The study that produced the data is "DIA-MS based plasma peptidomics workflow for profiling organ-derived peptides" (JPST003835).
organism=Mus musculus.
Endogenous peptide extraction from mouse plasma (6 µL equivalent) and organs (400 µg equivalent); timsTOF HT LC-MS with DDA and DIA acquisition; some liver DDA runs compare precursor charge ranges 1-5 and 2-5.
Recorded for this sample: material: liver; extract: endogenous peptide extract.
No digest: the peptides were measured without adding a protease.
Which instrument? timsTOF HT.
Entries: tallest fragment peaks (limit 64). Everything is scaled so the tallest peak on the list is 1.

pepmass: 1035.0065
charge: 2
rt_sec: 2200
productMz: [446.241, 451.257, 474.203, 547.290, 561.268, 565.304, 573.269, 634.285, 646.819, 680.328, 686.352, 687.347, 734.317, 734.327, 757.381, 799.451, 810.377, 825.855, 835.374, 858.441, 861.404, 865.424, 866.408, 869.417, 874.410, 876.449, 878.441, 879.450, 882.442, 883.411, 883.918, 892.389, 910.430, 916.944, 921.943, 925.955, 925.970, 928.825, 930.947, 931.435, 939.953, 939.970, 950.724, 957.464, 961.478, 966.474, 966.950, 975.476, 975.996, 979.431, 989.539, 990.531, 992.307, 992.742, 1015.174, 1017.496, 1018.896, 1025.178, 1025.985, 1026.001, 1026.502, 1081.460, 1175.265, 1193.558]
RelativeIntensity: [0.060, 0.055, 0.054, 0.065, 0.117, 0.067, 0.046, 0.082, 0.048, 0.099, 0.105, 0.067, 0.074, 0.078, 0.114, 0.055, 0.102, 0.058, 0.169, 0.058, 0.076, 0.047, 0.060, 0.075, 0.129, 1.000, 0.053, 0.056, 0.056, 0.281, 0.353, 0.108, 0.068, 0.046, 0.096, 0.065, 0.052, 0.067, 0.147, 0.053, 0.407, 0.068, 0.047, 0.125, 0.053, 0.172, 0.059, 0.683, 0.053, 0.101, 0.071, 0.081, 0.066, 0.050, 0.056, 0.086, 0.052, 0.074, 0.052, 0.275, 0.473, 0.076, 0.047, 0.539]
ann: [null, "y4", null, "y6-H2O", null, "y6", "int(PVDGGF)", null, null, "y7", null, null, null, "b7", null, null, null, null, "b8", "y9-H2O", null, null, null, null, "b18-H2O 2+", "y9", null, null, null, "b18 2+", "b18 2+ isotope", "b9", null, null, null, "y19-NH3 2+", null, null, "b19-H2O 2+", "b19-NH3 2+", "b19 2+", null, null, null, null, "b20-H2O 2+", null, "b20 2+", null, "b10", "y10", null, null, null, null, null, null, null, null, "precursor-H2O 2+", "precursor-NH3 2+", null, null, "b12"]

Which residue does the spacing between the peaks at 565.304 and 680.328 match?
Gap: 115.024 | Match: aspartate (D) | Residue mass: 115.027

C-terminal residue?
Threonine [T].

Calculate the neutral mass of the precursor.
Evaluating 2 × (m/z − 1.00728) gives 2067.998 Da.

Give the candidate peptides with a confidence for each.
1. SNRSGMTTGSTLPVDGGFLAT, secure, 99%

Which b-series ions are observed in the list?
b7, b8, b9, b10, b12, b18, b19 and b20.

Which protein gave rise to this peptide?
L-xylulose reductase (Dcxr, Q91X52), residues 224 to 244.

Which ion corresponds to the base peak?
The ion observed at m/z 876.449 is y9. It represents the last 9 residues (PVDGGFLAT), charge 1+.

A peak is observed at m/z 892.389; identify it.
The peak at m/z 892.389 is the ion b9, which here means the first 9 residues (SNRSGMTTG), charge 1+.